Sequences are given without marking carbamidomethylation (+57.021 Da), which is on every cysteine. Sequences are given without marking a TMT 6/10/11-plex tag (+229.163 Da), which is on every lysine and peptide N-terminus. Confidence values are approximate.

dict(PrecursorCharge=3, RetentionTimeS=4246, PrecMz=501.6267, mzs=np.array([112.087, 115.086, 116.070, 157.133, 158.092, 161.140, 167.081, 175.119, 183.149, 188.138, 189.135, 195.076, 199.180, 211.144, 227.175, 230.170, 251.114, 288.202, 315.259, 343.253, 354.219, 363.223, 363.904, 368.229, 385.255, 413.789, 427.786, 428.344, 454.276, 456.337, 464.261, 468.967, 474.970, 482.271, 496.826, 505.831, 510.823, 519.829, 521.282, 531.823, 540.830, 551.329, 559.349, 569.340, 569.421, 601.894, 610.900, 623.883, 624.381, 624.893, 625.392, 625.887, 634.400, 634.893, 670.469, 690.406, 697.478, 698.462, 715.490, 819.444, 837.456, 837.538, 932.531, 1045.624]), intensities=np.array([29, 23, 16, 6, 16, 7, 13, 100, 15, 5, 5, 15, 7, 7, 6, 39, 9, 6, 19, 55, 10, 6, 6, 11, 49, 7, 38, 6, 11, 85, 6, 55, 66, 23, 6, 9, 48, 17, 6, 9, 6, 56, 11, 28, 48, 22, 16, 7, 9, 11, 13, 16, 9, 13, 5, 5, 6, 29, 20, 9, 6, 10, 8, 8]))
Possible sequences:
- LLLERPS[Phospho]PIR (99%)
Modifications: phosphorylation on S7; Error: -0.1 ppm; Explained intensity: 63%; Residues whose order the peaks leave open: P6-S7
Marked peaks:
112.09	R-NH3 immonium
158.09	y1-NH3
175.12	y1
183.15	PI-CO internal
199.18	LL-CO internal
211.14	PI internal
227.18	LL internal
230.17	cleaved tag
288.20	y2
315.26	a1
343.25	b1
354.22	y6-H3PO4^2
368.23	y3-NH3
385.26	y3
427.79	b5^2
428.34	a2
454.28	y4-H3PO4
456.34	b2
468.97	precursor-H3PO4^3
510.82	b7-H3PO4^2
531.82	y9-H3PO4^2
551.33	y5-H3PO4
559.35	b8-H3PO4^2
569.42	b3
670.47	a4
698.46	b4
837.54	b5-NH3

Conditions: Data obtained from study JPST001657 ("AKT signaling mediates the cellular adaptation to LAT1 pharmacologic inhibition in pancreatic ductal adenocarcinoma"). organism=Homo sapiens. Protease: trypsin. MS/MS acquired on Q Exactive.